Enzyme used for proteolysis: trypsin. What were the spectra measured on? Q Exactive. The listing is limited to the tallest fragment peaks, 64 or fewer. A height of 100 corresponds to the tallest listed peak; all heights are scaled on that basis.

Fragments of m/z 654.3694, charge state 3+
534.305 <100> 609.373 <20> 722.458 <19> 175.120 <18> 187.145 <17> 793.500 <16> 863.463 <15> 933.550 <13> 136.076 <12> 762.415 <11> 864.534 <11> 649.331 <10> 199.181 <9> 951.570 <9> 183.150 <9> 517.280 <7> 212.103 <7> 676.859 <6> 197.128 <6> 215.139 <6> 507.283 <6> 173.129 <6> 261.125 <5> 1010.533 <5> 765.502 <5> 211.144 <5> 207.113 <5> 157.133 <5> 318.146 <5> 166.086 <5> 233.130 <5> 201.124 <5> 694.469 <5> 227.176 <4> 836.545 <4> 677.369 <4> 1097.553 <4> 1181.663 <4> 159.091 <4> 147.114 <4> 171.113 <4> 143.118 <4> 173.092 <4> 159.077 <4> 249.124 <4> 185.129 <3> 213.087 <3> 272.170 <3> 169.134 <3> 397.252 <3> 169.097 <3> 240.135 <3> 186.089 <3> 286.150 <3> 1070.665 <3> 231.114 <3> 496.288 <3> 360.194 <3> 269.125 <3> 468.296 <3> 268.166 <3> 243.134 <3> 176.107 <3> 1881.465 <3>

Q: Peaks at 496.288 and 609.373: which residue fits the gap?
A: The match is leucine or isoleucine (L/I): gap 113.085, residue mass 113.084.

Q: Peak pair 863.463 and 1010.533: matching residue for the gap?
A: A gap of 147.070 fits phenylalanine (F), residue mass 147.068.

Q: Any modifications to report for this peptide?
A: None.

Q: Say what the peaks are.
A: y1 +R 175.120, y4 +PYV 534.305, y5 +D 649.331, y6 +I 762.415, y7 +T 863.463, y8 +F 1010.533, y9 +S 1097.553, y12++ +LAA 676.859, b2 +ER 286.150, b4 +PI 496.288, b5 +L 609.373, b6 +L 722.458, b7 +A 793.500, b7++ 397.252, b8 +A 864.534, b9 +S 951.570, y4-NH3 517.280, b2-NH3 269.125, b4-NH3++ 240.135, b9-H2O 933.550, b11-H2O 1181.663, a4 468.296, a7 765.502, int(LA-CO) 157.133, int(AS) 159.077, int(PI-CO) 183.150, int(LA) 185.129, int(TI-CO) 187.145, int(TI-H2O) 197.128, int(IL-CO) 199.181, int(PI) 211.144, int(DP) 213.087, int(TI) 215.139, int(IL) 227.176, int(FT-H2O) 231.114, int(PY-CO) 233.130, int(FT) 249.124, int(PY) 261.125, int(PYV) 360.194, Y immonium 136.076

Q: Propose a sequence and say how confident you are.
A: ERPILLAASFTIDPYVR 0.99

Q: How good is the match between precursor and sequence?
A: Calculated m/z 654.3667 implies an error of +4.2 ppm.

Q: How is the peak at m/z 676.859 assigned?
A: m/z 676.859 corresponds to y12++, i.e. the last 12 residues (LAASFTIDPYVR), charge 2+.

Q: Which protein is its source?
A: Uncharacterized protein (NITMOv2_0210, A0A0K2G711), residues 166 to 182.

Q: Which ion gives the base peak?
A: Peak m/z 534.305 -> y4: the last 4 residues (PYVR), charge 1+.